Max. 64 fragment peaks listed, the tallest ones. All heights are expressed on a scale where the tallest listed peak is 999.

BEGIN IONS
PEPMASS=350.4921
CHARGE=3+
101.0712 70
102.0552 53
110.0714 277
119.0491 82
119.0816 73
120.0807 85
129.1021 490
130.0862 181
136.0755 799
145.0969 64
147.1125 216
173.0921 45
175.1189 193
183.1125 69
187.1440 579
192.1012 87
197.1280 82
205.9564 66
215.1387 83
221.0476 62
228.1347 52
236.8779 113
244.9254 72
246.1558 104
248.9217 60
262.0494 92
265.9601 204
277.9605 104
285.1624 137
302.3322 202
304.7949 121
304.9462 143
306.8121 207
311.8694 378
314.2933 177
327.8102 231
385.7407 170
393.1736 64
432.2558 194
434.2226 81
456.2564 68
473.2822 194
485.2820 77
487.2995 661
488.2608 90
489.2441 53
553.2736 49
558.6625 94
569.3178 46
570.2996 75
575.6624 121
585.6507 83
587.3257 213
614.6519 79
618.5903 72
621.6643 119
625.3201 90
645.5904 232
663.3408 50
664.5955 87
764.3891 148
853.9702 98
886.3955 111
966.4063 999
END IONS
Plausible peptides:
1. YTC[Carbamidomethyl]HHGFK, firm
Modifications: carbamidomethylation on C3
Elemental formula: C47H64N14O12S
Theoretical neutral mass: 1048.4549 Da
Error: -0.4 ppm
Explained intensity: 22%
Bond coverage: 4 of 7
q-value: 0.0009
Protein match: Zona pellucida sperm-binding protein 3 receptor (Zp3r, Q60736)
Location: 63-70
Order not fixed by the main ion series: T2-C3, H5-F7
Interpreted peaks: 110.0714 is imm(H), 120.0807 is imm(F), 129.1021 is y1-H2O, 130.0862 is y1-NH3, 136.0755 is imm(Y), 147.1125 is y1, 488.2608 is y4, 625.3201 is y5, 886.3955 is y7

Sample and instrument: Taxonomy: Mus musculus. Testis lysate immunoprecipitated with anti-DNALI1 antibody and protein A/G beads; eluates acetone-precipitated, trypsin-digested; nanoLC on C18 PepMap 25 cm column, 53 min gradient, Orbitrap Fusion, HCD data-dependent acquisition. Sample details: material: testis; genotype: wild type; treatment: anti-DNALI1 immunoprecipitation; extract: anti-DNALI1 immunoprecipitate; method: Orbitrap Fusion HCD DDA. Proteins were subjected to digestion with trypsin. Fragments with a clear isotope pattern were recalculated as singly charged ions.